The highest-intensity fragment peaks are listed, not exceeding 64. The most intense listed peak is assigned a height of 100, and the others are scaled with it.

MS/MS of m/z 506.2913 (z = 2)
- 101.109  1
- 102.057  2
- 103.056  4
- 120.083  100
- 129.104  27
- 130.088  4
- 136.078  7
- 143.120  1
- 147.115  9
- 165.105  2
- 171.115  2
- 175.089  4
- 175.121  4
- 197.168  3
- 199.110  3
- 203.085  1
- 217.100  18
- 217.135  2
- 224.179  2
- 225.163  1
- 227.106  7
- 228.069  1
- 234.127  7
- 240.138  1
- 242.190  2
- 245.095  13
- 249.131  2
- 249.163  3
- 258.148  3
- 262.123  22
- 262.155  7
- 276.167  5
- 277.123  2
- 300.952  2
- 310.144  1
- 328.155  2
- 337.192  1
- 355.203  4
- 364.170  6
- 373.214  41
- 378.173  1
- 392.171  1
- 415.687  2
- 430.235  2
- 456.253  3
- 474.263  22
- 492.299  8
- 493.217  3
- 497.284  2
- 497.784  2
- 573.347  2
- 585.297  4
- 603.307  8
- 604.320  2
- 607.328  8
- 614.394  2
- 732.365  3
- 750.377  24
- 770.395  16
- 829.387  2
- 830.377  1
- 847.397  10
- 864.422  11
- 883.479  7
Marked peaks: 175.121 y1 +R, 492.299 y4 +GFL, 607.328 y5 +N[Deamidated], 770.395 y6 +Y, 883.479 y7 +L, 242.190 b2 +KL, 224.179 b2-H2O, 225.163 b2-NH3, 101.109 a1, 497.284 prec-H2O 2+, 120.083 Imm-F, 136.078 Imm-Y
Likeliest peptide: KLYN[Deamidated]GFLR (85%)
Modified residues: deamidation on N4 | Error: +13.0 ppm | Intensity explained: 33% | Cleavages seen: 5 of 7 | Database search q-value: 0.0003 | Measured neutral mass: 1010.568 Da | Order not shown by the fragments: G5-L7

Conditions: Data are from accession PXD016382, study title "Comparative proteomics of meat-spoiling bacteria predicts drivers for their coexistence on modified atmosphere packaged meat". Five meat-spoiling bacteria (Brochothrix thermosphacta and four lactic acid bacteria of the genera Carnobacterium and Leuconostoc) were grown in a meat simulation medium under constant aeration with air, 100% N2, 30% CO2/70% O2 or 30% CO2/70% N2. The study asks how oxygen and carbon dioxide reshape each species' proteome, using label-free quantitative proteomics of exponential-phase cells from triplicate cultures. Recorded for this sample: material: bacterial cells; medium: meat simulation medium; time: exponential growth phase. Protease: trypsin. The mass spectrometer used was Q Exactive HF-X, with HCD as the fragmentation method.